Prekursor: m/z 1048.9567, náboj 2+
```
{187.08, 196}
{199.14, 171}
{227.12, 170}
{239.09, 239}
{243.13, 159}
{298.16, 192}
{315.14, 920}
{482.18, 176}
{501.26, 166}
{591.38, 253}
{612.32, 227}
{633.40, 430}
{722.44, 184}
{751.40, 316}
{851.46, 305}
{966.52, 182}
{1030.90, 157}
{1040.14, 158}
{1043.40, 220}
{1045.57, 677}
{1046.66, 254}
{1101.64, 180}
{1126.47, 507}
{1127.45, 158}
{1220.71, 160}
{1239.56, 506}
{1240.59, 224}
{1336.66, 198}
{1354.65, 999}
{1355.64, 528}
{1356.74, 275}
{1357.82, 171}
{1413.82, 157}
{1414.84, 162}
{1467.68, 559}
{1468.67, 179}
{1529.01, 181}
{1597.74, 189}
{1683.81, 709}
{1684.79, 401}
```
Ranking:
#1 GEQVSELDLC[+57.0215]DEMSDELK (confidence 0.99)
Modified residues: carbamidomethylation on C10 | Chemical formula: C84H137N21O37S2 | Calculated mass: 2095.8926 Da | Backbone bonds with an ion: 12 of 17 | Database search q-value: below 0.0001 | Protein match: Endonuclease GajA/Old nuclease/RecF-like AAA domain-containing protein (Nmar_1398, A9A3N2) | Location: 49-66 | Protein's organism: Nitrosopumilus maritimus | Precursor neutral mass: 2095.899 Da
Labelled peaks:
mz,ion
187.08,b2
298.16,b3-NH3
315.14,b3
501.26,b5
591.38,y5
612.32,b6-H2O
722.44,y6
851.46,y7
966.52,y8
1040.14,precursor-H2O 2+
1126.47,y9
1127.45,y9 M+1
1239.56,y10
1240.59,y10 M+1
1336.66,y11-H2O
1354.65,y11
1355.64,y11 M+1
1467.68,y12
1468.67,y12 M+1
1683.81,y14
1684.79,y14 M+1

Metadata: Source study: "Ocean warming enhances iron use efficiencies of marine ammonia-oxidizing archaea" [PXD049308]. Sample organism: Nitrosopumilus maritimus SCM1. Sample conditions: strain: SCM1; material: whole cells; medium: trace metal clean medium with 1 mM ammonia. Digest: trypsin. Instrument used: Orbitrap Fusion. The fragment scans are low resolution (about ±0.5 m/z).